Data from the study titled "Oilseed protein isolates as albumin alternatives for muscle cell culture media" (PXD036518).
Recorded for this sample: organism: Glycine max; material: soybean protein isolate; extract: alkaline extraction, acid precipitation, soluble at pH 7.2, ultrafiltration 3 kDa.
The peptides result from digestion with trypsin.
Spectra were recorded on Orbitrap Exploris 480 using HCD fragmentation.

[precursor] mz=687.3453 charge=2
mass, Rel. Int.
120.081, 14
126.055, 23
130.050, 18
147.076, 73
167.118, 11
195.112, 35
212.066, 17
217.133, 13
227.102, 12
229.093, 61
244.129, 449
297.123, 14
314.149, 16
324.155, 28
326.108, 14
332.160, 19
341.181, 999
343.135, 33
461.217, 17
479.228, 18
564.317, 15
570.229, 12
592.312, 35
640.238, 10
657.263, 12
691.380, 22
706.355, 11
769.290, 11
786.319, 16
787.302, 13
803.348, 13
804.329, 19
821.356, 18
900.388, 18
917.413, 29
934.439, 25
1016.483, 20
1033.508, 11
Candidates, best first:
  NNNPFSFLVPPQ: 0.99
Backbone bonds with an ion: 7 of 11
Protein: Glycinin G2 (GY2, P04405)
Residues: 466-477
Neutral mass: 1372.676 Da
Residues the ladder does not order: P4-F7
Peaks accounted for: {"341.18": "y3", "244.13": "y2", "147.08": "y1", "229.09": "b2", "592.31": "int(PFSFL)", "195.11": "int(PP)", "343.14": "b3", "917.41": "b8-NH3", "324.16": "y3-NH3", "934.44": "b8", "691.38": "int(PFSFLV)", "1016.48": "b9-NH3", "804.33": "b7-NH3", "332.16": "int(PFS)", "130.05": "y1-NH3", "479.23": "int(PFSF)", "821.36": "b7", "212.07": "b2-NH3", "314.15": "int(PFS-H2O)", "120.08": "F immonium", "326.11": "b3-NH3", "803.35": "b7-H2O", "227.10": "y2-NH3", "657.26": "b6-NH3", "570.23": "b5-NH3", "1033.51": "b9", "167.12": "int(PP-CO)"}